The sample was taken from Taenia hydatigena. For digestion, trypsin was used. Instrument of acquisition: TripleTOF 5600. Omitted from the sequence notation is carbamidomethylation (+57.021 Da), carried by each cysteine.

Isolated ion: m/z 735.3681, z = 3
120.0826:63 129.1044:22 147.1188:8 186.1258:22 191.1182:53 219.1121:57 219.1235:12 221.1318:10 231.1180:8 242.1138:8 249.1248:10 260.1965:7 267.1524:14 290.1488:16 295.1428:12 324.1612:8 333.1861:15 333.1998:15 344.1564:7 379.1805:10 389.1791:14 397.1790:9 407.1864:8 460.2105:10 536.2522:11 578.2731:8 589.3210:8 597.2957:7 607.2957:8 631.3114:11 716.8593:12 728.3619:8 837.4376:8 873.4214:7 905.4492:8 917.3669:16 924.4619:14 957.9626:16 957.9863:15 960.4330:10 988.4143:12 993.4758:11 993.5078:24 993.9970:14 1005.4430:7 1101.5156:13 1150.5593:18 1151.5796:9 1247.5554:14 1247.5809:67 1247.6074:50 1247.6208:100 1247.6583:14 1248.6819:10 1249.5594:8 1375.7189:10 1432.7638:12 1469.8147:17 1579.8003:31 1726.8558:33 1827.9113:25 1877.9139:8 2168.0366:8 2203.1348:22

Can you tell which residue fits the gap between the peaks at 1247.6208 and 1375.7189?
Observed difference: 128.0981. Matching residue: lysine (K). Residue mass: 128.0950.

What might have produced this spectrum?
{"AFASTFFGKPPESTFEEALK": "99%"}

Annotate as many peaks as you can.
- 120.0826: immonium F
- 191.1182: a2
- 219.1121: b2
- 249.1248: internal TF
- 260.1965: y2
- 290.1488: b3
- 295.1428: internal FF
- 460.2105: b5-H2O
- 589.3210: y5
- 607.2957: b6-H2O
- 716.8593: y13^2
- 837.4376: y7
- 905.4492: y16-H2O^2
- 924.4619: y8
- 957.9863: y17^2
- 993.5078: y18^2
- 1150.5593: y10
- 1151.5796: b11
- 1247.6208: y11
- 1375.7189: y12
- 1579.8003: y14
- 1726.8558: y15
- 1827.9113: y16

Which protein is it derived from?
Regulator of microtubule dynamics protein 1 (TASK_LOCUS3326, A0A0R3W0V6, Taenia asiatica), residues 133 to 152.